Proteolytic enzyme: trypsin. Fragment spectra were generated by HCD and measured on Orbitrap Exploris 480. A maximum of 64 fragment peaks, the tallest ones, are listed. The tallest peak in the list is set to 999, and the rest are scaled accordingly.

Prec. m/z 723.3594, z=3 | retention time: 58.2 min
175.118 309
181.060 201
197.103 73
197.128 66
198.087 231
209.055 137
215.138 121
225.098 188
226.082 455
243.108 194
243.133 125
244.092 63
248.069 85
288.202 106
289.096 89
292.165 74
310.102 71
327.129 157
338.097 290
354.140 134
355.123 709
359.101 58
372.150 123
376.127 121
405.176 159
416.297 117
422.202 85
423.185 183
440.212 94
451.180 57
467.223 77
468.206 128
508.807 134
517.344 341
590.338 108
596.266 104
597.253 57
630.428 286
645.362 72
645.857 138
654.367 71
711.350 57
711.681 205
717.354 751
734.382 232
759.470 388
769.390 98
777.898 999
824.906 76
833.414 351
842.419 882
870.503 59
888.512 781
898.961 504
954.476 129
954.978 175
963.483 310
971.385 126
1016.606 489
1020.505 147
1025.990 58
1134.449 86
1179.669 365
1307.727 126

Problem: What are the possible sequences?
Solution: QNELESC[Carbamidomethyl]QYKEEITKLR - 0.99

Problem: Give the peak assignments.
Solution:
175.118: y_1
288.202: y_2
416.297: y_3
517.344: y_4
630.428: y_5
759.470: y_6
888.512: y_7
1016.606: y_8
508.807: y_8^2
1179.669: y_9
590.338: y_9^2
1307.727: y_10
654.367: y_10^2
734.382: y_11^2
777.898: y_12^2
842.419: y_13^2
898.961: y_14^2
963.483: y_15^2
1020.505: y_16^2
243.108: b_2
372.150: b_3
870.503: y_7-18
645.362: y_10-18^2
645.857: y_10-17^2
769.390: y_12-17^2
833.414: y_13-18^2
954.476: y_15-18^2
954.978: y_15-17^2
225.098: b_2-18
226.082: b_2-17
354.140: b_3-18
355.123: b_3-17
467.223: b_4-18
468.206: b_4-17
596.266: b_5-18
597.253: b_5-17
971.385: b_8-18
1134.449: b_9-18
717.354: prec-18^3
197.128: internal IT-18
215.138: internal IT
243.133: internal EL
244.092: internal NE
248.069: internal SC[Carbamidomethyl]
289.096: internal C[Carbamidomethyl]Q
292.165: internal YK
376.127: internal SC[Carbamidomethyl]Q

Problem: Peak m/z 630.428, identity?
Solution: The peak at m/z 630.428 is assigned to y_5, which represents the last 5 residues (ITKLR), charge 1+.

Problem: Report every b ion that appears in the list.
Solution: b2 and b3.

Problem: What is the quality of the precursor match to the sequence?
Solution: The theoretical value, m/z 723.3599, yields a relative error of -0.7 ppm.